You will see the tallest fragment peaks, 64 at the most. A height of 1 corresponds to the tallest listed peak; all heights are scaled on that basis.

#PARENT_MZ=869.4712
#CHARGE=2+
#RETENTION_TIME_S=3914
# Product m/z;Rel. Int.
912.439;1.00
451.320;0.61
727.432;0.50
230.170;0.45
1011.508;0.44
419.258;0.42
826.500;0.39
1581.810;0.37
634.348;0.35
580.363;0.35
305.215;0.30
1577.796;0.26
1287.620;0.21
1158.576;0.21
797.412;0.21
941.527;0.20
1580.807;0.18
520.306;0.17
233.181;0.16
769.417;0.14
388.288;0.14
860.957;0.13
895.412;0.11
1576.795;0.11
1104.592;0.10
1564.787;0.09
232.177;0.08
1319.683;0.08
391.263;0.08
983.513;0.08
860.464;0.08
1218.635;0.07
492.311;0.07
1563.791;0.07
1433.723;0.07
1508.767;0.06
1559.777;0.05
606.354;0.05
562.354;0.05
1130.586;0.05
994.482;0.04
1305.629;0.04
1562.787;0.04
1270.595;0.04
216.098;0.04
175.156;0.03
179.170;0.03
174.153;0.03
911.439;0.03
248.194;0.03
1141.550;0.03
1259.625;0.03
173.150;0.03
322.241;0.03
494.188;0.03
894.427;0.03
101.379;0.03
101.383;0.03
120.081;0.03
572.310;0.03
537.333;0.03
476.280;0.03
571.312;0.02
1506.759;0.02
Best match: (tmtpro)-NTNYDVFEK(tmtpro)
Certainty: near certain, 99%
Formula: C66[13C]14H122N14[15N]4O24
Intensity explained: 72%
Bond coverage: 8 of 8
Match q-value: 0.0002
Protein: Small ribosomal subunit protein uS15m (MRPS15, P82914)
Residues: 172-180
Taxon: Homo sapiens
Observed mass: 1736.928 Da
Residues whose order the peaks leave open: none
Explained peaks: 451.320 -> y1, 580.363 -> y2, 727.432 -> y3, 826.500 -> y4, 941.527 -> y5, 1104.592 -> y6, 1218.635 -> y7, 1319.683 -> y8, 419.258 -> b1, 520.306 -> b2, 634.348 -> b3, 797.412 -> b4, 912.439 -> b5, 1011.508 -> b6, 1158.576 -> b7, 1287.620 -> b8, 562.354 -> y2-18, 894.427 -> b5-18, 895.412 -> b5-17, 994.482 -> b6-17, 1141.550 -> b7-17, 1270.595 -> b8-17, 391.263 -> a1, 492.311 -> a2, 606.354 -> a3, 769.417 -> a4, 983.513 -> a6, 1130.586 -> a7, 1259.625 -> a8, 860.464 -> precursor-18^2+, 860.957 -> precursor-17^2+, 216.098 -> internal-TN, 494.188 -> internal-TNYD, 120.081 -> imm(F), 305.215 -> whole tag

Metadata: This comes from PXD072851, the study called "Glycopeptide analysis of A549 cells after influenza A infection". Recorded for this sample: organism: Homo sapiens; influenza A virus; strain: A549; material: cells; fraction: F13. The protease here was trypsin. The technique used to fragment the peptides was HCD.